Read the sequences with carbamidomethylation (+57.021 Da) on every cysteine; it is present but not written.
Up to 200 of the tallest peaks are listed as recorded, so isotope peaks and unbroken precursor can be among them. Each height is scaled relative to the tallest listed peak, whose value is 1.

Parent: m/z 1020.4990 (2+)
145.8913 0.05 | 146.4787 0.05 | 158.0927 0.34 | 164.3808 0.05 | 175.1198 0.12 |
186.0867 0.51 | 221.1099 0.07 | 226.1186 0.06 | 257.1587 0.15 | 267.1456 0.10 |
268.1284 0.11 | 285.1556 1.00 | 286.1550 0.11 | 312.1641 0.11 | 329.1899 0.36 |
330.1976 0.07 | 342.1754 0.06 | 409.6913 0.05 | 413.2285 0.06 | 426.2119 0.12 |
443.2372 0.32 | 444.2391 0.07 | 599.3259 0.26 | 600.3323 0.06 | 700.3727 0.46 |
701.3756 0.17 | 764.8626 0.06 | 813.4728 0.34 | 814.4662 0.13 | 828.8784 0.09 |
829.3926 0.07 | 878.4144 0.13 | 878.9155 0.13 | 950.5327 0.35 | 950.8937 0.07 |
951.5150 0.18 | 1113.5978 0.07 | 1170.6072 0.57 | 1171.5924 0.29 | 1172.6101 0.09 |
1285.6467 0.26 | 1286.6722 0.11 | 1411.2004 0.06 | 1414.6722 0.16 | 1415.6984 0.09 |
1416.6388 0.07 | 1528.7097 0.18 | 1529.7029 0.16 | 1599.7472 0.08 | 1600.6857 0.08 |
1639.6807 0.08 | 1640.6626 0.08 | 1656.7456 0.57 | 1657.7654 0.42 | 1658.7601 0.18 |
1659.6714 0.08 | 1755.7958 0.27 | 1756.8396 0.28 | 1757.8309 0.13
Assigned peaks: y(1) 175.1198; y(3) 329.1899; y(4) 443.2372; y(6) 599.3259; y(7) 700.3727; y(8) 813.4728; y(9) 950.5327; y(10) 1113.5978; y(11) 1170.6072; y(12) 1285.6467; y(13) 1414.6722; y(14) 1528.7097; y(14)(2+) 764.8626; y(15) 1599.7472; y(16) 1656.7456; y(16)(2+) 828.8784; y(17)(2+) 878.4144; b(2) 186.0867; b(3) 285.1556; y(3)-17 312.1641; y(4)-17 426.2119; b(3)-18 267.1456; b(3)-17 268.1284; a(2) 158.0927; a(3) 257.1587; internal VGAN 342.1754; y(4) 13C 444.2391; y(6) 13C 600.3323; y(7) 13C 701.3756; y(17)(2+) 13C 878.9155; y(14) 13C 1529.7029
Top hit: NAVVGANEDGYHLTGVNPGR, probability 99%
PTMs: none | Molecular formula: C86H134N28O30 | Mass error: +0.7 ppm | Cleavages seen: 16 of 19 | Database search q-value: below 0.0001 | Protein: Proline--tRNA ligase (proS, Q04MI4) | Species: Streptococcus pneumoniae | Measured neutral mass: 2038.983 Da

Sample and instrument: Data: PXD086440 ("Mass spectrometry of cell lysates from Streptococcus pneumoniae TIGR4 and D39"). Species listed for the study: Streptococcus pneumoniae TIGR4 and Streptococcus pneumoniae D39. Filtered lysates separated on Superdex 75 SEC; fractions 4-5 concentrated (10 kDa cutoff), run on 12% SDS-PAGE, Coomassie-stained bands excised and trypsin-digested; LC-MS/MS on Q Exactive HF. Experimental condition: strain: D39; genotype: wild type; material: cell lysate; extract: size-exclusion fractions 4-5, >10 kDa, SDS-PAGE band. The proteins had been digested by trypsin. Analysis was carried out on Q Exactive HF.